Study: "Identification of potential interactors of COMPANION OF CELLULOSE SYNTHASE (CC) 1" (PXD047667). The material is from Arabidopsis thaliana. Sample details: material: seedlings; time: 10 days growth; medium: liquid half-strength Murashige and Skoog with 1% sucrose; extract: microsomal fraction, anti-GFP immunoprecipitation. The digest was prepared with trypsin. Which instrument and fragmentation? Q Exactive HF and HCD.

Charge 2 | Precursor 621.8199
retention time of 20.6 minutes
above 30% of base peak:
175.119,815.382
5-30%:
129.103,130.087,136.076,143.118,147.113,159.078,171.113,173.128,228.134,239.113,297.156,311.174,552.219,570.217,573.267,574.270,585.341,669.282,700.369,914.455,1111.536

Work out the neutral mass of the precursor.
M = (m/z − 1.00728) × 2 = 1241.625 Da.

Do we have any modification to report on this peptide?
No, nothing to report.

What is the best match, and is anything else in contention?
#1 LGGTVDDTHTVK (99%)

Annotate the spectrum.
m/z 815.382: y(7)
m/z 228.134: b(3)
m/z 147.113: y(1)
m/z 914.455: y(8)
m/z 171.113: b(2)
m/z 585.341: y(5)
m/z 311.174: b(4)-H2O
m/z 129.103: y(1)-H2O
m/z 143.118: a(2)
m/z 700.369: y(6)
m/z 239.113: int TH
m/z 1111.536: y(11)-H2O
m/z 130.087: y(1)-NH3
m/z 159.078: int GT

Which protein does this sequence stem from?
T-complex protein 1 subunit delta (CCT4, Q9LV21), residues 210 to 221 (other genes whose proteins hold it: 1).

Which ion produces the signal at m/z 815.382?
The ion at m/z 815.382 is y(7), corresponding to the last 7 residues (DDTHTVK), charge 1+.